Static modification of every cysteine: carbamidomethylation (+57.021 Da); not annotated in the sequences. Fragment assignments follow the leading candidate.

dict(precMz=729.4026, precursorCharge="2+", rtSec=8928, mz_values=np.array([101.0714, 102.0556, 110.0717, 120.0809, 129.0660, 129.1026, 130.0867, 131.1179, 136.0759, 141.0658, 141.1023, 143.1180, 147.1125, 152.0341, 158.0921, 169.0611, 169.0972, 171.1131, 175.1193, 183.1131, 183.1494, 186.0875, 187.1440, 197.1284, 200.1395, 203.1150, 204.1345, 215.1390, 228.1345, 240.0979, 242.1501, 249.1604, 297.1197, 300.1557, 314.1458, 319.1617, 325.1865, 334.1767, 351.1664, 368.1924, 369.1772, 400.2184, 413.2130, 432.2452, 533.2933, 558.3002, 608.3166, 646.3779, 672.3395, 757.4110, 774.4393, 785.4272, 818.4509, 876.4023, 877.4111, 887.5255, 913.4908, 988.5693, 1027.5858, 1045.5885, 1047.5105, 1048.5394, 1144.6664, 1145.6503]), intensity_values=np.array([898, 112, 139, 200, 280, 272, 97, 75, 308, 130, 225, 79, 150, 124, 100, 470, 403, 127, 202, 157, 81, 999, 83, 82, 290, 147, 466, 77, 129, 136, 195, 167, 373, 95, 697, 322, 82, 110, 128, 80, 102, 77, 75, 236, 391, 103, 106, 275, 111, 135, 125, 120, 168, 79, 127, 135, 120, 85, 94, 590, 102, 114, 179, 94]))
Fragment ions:
147.1125 y1 +K
204.1345 y2 +G
319.1617 y3 +D
432.2452 y4 +L
533.2933 y5 +T
646.3779 y6 +L
774.4393 y7 +Q
887.5255 y8 +L
988.5693 y9 +T
1045.5885 y10 +G
1144.6664 y11 +V
186.0875 b2 +GQ
314.1458 b3 +Q
413.2130 b4 +V
129.1026 y1-H2O
130.0867 y1-NH3
757.4110 y7-NH3
1027.5858 y10-H2O
169.0611 b2-NH3
297.1197 b3-NH3
158.0921 a2
187.1440 internal TL-CO
197.1284 internal TL-H2O
200.1395 internal QV-CO
215.1390 internal TL
228.1345 internal QV
242.1501 internal LQ
400.2184 internal GTLQ
101.0714 imm Q
Interpretation: GQQVGTLQLTLDGK - 99%
Molecular formula: C62H108N18O22; Mass error: +1.4 ppm; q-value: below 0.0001; Protein match: serine-type D-Ala-D-Ala carboxypeptidase (L490_5024, A0ABR4RFS0); Position in protein: 374-387; Taxon: Bordetella bronchiseptica; Neutral mass: 1456.791 Da; Order not fixed by the main ion series: G1-Q2

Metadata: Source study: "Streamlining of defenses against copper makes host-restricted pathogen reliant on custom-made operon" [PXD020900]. This one is from Bordetella bronchiseptica. The enzyme used for digestion was trypsin. The instrument was Q Exactive.